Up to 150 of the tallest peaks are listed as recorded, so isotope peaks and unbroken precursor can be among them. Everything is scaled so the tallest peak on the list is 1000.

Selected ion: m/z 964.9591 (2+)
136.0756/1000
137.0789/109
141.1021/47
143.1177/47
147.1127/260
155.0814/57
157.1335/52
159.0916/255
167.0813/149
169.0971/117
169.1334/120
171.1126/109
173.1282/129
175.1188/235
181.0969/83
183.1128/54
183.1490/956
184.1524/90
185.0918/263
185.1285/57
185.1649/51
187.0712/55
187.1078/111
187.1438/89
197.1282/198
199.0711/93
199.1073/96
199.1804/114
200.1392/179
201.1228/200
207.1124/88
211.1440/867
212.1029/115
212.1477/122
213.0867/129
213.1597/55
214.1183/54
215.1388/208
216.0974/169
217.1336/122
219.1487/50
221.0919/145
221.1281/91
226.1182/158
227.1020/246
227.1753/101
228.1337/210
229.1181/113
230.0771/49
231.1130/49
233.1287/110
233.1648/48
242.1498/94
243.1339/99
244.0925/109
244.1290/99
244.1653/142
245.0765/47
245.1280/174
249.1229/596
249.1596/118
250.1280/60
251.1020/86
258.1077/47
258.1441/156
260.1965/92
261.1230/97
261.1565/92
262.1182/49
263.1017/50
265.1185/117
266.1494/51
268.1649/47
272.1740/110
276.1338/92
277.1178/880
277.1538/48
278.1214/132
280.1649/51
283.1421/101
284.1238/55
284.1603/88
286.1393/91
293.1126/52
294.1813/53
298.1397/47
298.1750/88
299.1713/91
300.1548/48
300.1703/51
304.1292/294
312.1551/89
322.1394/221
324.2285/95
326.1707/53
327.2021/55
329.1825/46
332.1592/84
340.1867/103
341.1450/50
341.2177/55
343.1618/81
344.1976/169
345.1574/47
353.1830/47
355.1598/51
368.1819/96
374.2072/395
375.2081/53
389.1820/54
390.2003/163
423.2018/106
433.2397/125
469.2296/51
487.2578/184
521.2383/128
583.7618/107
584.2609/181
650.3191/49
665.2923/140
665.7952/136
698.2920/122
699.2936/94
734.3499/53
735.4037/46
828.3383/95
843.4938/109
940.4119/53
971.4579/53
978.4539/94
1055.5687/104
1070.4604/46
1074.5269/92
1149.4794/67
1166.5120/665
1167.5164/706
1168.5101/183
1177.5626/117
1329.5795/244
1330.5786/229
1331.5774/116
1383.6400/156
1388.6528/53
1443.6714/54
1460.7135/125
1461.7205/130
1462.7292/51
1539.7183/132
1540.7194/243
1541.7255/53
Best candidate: FELPIYPELENC[Carbamidomethyl]YNK
Confidence: 99%
Modified residues: carbamidomethylation on C12
Elemental formula: C89H129N19O27S
Theoretical neutral mass: 1927.9026 Da
Precursor error: +0.5 ppm
Intensity explained: 36%
Cleavages seen: 9 of 14
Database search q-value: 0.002
Precursor neutral mass: 1927.904 Da
Matched peaks:
y1: 147.1127
y2: 261.1565
y5: 698.2920
y7: 940.4119
y9: 1166.5120
y9++: 583.7618
y10: 1329.5795
y10++: 665.2923
y12: 1539.7183
b2: 277.1178
b3: 390.2003
b4: 487.2578
y2-NH3: 244.1290
y9-NH3: 1149.4794
a2: 249.1229
int(LPI): 324.2285
int(ELP): 340.1867
int(PIY): 374.2072
int(PELE): 469.2296
Imm-Y: 136.0756
Imm-Y isotope: 137.0789
a2 isotope: 250.1280
b2 isotope: 278.1214
int(PIY) isotope: 375.2081
y10++ isotope: 665.7952
y5 isotope: 699.2936
y9 isotope: 1167.5164
y9 2nd isotope: 1168.5101
y10 isotope: 1330.5786
y10 2nd isotope: 1331.5774
y12 isotope: 1540.7194
y12 2nd isotope: 1541.7255

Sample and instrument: The digest was prepared with trypsin. The instrument was Q Exactive, and the fragmentation method was HCD.